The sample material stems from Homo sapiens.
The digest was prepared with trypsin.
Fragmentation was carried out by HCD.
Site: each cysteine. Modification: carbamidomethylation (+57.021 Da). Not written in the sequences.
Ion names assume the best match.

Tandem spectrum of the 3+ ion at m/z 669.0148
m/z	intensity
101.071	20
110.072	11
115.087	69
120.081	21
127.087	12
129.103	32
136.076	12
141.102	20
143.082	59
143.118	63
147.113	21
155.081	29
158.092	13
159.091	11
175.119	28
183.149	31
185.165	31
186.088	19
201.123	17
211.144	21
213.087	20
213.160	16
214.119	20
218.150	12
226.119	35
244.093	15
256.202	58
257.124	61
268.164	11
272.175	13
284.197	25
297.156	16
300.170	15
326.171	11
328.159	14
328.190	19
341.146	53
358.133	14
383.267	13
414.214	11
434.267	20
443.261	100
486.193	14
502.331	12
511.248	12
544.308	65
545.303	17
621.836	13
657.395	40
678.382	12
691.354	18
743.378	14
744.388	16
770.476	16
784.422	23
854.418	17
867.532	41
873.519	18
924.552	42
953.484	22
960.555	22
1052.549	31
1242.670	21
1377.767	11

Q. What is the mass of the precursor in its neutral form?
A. Taking the proton mass 1.00728 off the m/z and then multiplying by 3 gives 2004.023 Da.

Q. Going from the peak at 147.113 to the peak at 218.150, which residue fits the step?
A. With a residue mass of 71.037, alanine (A) matches the gap of 71.037.

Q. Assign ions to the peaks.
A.
y(1)	147.11
y(2)	218.15
y(4)	443.26
y(5)	544.31
y(6)	657.40
y(7)	770.48
y(8)	867.53
y(8) 2+	434.27
y(9)	924.55
y(14)	1377.77
b(1)	143.08
b(2)	257.12
b(3)	328.16
y(1)-H2O	129.10
y(2)-NH3	201.12
a(1)	115.09
a(3)	300.17
internal PGA	226.12
internal AGD	244.09
internal LGP	268.16
internal PQA	297.16
internal DQP	341.15
internal NAGD	358.13
internal PGADLG	511.25
Q immonium	101.07

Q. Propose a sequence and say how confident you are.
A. (carb)-VNAGDQPGADLGPLITPQAK 99%

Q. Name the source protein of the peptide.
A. Methylmalonate-semialdehyde/malonate-semialdehyde dehydrogenase [acylating], mitochondrial (ALDH6A1, Q02252), residues 345 to 364.

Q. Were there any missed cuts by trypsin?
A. No missed cleavages.

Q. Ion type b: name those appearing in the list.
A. b1, b2 and b3.